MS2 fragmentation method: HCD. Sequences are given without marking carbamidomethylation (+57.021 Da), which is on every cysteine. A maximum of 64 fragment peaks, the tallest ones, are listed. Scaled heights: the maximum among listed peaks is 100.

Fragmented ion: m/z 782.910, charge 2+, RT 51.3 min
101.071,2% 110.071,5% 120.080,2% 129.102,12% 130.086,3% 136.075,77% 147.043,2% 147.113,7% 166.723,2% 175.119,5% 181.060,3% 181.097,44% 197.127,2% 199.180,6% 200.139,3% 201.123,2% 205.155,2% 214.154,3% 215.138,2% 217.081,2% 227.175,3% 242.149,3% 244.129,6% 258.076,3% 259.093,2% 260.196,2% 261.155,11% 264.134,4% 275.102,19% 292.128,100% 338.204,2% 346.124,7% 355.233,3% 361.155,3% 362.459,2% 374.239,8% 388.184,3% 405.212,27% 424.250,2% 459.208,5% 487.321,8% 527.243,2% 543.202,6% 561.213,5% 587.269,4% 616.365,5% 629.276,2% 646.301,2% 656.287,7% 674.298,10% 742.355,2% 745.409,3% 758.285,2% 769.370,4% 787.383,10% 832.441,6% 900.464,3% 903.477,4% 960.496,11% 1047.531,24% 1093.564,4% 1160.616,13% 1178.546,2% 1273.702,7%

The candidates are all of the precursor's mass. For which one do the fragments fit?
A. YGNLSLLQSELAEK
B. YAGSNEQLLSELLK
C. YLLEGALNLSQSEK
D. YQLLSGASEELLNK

It is D, YQLLSGASEELLNK.

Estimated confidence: confident
Explained peaks: immonium Q (101.071); y1-H2O (129.102); y1-NH3 (130.086); immonium Y (136.075); y1 (147.113); int. LL-CO (199.180); int. LS (201.123); int. QL-CO (214.154); int. SE (217.081); int. LL (227.175); int. QL (242.149); y2-NH3 (244.129); int. EE (259.093); y2 (261.155); a2 (264.134); b2-NH3 (275.102); b2 (292.128); int. SEE (346.124); int. QLL (355.233); y3 (374.239); b3-NH3 (388.184); b3 (405.212); int. SEEL (459.208); y4 (487.321); y5 (616.365); y6 (745.409); y7 (832.441); y8 (903.477); y9 (960.496); y10 (1047.531); y11 (1160.616); y12 (1273.702)